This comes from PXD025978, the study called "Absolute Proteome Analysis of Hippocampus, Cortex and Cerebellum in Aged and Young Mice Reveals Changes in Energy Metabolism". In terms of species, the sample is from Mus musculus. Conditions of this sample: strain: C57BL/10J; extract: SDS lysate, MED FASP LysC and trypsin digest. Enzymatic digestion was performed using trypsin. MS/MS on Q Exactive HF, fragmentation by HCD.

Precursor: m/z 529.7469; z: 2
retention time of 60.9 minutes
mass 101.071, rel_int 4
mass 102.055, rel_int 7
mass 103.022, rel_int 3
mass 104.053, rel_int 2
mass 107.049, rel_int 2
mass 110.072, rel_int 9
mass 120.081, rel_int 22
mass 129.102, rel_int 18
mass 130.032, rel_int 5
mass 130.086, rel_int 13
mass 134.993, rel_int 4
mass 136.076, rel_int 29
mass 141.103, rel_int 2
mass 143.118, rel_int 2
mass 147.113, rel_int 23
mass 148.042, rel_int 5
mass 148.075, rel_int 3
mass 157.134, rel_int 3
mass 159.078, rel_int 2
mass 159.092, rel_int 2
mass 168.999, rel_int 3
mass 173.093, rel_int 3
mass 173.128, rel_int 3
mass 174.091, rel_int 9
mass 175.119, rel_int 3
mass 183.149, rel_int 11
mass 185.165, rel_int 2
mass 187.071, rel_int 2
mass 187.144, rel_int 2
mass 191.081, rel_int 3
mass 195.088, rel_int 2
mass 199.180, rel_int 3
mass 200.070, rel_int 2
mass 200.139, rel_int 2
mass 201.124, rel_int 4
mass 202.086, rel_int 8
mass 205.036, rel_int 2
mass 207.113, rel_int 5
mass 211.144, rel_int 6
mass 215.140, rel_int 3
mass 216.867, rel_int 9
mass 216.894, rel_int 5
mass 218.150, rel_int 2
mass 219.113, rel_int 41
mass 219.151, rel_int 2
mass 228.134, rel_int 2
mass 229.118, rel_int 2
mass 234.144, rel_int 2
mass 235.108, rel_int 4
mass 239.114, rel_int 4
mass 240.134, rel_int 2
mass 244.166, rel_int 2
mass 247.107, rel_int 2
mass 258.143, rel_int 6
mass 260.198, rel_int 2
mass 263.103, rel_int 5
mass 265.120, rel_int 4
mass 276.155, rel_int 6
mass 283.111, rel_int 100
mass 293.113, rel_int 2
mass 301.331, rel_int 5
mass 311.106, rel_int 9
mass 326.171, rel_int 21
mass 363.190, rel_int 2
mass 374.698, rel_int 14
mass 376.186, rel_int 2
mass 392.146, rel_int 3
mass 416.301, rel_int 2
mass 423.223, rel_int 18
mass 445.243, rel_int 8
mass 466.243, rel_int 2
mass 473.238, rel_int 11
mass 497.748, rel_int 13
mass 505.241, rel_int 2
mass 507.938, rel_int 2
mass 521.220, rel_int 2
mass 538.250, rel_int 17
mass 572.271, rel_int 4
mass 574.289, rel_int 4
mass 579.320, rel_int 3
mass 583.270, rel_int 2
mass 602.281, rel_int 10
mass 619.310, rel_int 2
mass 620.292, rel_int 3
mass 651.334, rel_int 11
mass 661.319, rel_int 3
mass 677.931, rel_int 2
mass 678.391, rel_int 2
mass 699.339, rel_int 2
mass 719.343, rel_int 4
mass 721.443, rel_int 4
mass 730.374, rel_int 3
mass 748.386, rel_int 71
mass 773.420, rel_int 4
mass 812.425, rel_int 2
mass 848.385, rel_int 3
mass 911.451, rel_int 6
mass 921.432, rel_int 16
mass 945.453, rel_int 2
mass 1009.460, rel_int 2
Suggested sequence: M(+15.99)YPIDFEK (99%)
Modifications: oxidation on M1
Formula: C49H71N9O15S
Mass error: +0.2 ppm
Matched intensity: 65%
Order not shown by the fragments: none
Explained peaks: {"E immonium": 102.055, "M immonium": 104.053, "F immonium": 120.081, "y1-H2O": 129.102, "y1-NH3": 130.086, "Y immonium": 136.076, "y1": 147.113, "internal PI-CO": 183.149, "internal ID-CO": 201.124, "internal PI": 211.144, "internal ID": 229.118, "internal DF-CO": 235.108, "b2-CH4SO": 247.107, "y2-H2O": 258.143, "internal DF": 263.103, "y2": 276.155, "a2": 283.111, "b2": 311.106, "y5^2": 326.171, "y6^2": 374.698, "internal IDF": 376.186, "internal DFE": 392.146, "y3": 423.223, "internal PIDF": 473.238, "parent-CH4SO^2": 497.748, "y4-NH3": 521.220, "y4": 538.250, "b5-CH4SO": 572.271, "internal PIDFE": 602.281, "y5": 651.334, "b6-CH4SO": 719.343, "y6-H2O": 730.374, "y6": 748.386, "b7-CH4SO": 848.385, "y7": 911.451}